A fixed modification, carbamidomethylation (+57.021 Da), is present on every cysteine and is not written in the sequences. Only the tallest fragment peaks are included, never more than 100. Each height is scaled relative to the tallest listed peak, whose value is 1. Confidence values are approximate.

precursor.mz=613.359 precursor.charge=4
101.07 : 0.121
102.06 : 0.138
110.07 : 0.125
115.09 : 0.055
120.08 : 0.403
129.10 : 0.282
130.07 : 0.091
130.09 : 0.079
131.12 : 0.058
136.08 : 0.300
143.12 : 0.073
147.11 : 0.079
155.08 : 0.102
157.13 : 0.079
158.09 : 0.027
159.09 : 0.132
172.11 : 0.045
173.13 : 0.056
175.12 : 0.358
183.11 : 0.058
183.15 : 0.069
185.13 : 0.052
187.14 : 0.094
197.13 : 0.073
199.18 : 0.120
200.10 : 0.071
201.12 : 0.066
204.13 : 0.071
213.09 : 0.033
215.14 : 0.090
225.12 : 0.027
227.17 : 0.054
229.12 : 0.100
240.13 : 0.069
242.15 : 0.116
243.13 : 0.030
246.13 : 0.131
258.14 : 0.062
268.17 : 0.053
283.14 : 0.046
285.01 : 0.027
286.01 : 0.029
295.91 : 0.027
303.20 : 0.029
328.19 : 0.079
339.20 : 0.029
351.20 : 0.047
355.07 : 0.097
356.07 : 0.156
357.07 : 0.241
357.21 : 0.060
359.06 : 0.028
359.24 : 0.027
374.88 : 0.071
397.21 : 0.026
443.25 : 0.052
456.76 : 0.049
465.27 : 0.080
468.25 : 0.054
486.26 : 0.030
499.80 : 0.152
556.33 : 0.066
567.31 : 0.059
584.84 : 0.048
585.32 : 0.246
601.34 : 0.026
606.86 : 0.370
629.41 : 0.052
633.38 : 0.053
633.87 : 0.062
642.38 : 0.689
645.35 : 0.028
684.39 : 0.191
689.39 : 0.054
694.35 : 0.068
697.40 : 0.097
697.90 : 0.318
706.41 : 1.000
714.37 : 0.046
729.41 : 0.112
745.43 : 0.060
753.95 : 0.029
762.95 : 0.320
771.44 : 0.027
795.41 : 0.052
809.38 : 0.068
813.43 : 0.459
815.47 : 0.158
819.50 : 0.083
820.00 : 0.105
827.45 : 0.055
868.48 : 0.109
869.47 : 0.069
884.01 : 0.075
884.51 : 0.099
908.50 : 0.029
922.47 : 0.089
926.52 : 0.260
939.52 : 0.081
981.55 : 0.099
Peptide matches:
1. KEVEVVEIIQATIIRQNQALR, 0.99
PTMs: none
Elemental formula: C107H188N32O33
Theoretical neutral mass: 2449.4017 Da
Bond coverage: 17 of 20
Protein: Major vault protein (MVP, Q14764)
Protein positions: 155-175
Order not shown by the fragments: K1-E2, N17-Q18, A19-L20
Interpreted peaks: 706.41 (y12++) | 642.38 (y11++) | 813.43 (b7) | 606.86 (y10++) | 175.12 (y1) | 762.95 (y13++) | 697.90 (y12-NH3++) | 926.52 (b8) | 585.32 (b5) | 684.39 (b6) | 499.80 (y8++) | 102.06 (immonium E) | 101.07 (immonium Q) | 199.18 (int II-CO) | 242.15 (int IQ) | 729.41 (y6) | 868.48 (y7-NH3) | 820.00 (y14++ iso1) | 229.12 (int EV) | 981.55 (y8-NH3) | 884.51 (y15++ iso1) | 697.40 (y12-H2O++) | 187.14 (int TI-CO) | 215.14 (int TI) | 819.50 (y14++) | 157.13 (int AL-CO) | 328.19 (int VEV) | 884.01 (y15++) | 197.13 (int TI-H2O) | 200.10 (int QA) | 240.13 (b2-H2O) | 201.12 (int EV-CO) | 556.33 (y9++) | 633.87 (y11-NH3++) | 258.14 (b2) | 357.21 (b3) | 567.31 (b5-H2O) | 227.17 (int II) | 468.25 (b4-H2O) | 633.38 (y11-H2O++) | 185.13 (int AL) | 443.25 (y7++) | 172.11 (int QA-CO) | 243.13 (int EI) | 486.26 (b4) | 339.20 (b3-H2O) | 908.50 (b8-H2O) | 753.95 (y13-H2O++) | 158.09 (y1-NH3) | 225.12 (int EI-H2O) | 359.24 (y3) | 601.34 (y5)

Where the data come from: Biological source: Homo sapiens. Sample details: material: primary fibroblasts; treatment: untreated control; extract: cytoplasmic fraction; method: LC-MS/MS data-dependent, Q Exactive, label-free. Protease: trypsin. Fragmentation mode: HCD.